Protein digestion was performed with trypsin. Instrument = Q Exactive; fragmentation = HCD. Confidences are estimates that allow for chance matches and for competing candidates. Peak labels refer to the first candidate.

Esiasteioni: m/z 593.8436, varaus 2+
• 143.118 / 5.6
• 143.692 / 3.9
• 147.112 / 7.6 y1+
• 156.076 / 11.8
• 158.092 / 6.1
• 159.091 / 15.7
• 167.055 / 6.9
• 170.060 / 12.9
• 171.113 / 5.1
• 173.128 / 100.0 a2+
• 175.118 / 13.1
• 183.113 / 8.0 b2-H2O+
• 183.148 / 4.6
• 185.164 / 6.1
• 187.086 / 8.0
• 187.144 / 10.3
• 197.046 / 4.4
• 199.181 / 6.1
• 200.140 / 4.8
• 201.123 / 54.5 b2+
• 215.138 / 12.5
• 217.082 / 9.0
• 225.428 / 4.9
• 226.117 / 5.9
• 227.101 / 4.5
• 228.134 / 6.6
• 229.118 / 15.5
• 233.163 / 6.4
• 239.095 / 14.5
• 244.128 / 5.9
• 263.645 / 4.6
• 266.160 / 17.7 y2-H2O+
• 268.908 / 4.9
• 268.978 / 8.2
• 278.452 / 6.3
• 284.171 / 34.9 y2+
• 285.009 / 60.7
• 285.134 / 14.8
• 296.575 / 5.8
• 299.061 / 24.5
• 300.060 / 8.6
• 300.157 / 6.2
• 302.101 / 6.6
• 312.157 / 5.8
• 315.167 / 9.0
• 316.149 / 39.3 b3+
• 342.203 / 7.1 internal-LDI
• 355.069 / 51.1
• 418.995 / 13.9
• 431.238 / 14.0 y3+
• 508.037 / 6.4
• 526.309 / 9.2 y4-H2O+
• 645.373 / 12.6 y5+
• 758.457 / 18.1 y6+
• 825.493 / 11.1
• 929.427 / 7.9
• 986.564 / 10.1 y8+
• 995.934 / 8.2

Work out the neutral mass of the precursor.
With 1.00728 as the proton mass, (m/z − 1.00728) × 2 = 1185.673 Da.

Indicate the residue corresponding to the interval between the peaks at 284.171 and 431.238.
The spacing comes out at 147.067. That corresponds to phenylalanine (F), residue mass 147.068.

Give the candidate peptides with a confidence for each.
SLDIITLFHK, 99%

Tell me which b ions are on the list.
b2 and b3.

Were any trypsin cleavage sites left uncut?
No missed cleavages.

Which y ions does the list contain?
y1, y2, y3, y5, y6 and y8.

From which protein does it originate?
Redox protein fmp46, mitochondrial (MMYC01_203957, A0A175W6V7), residues 7 to 16.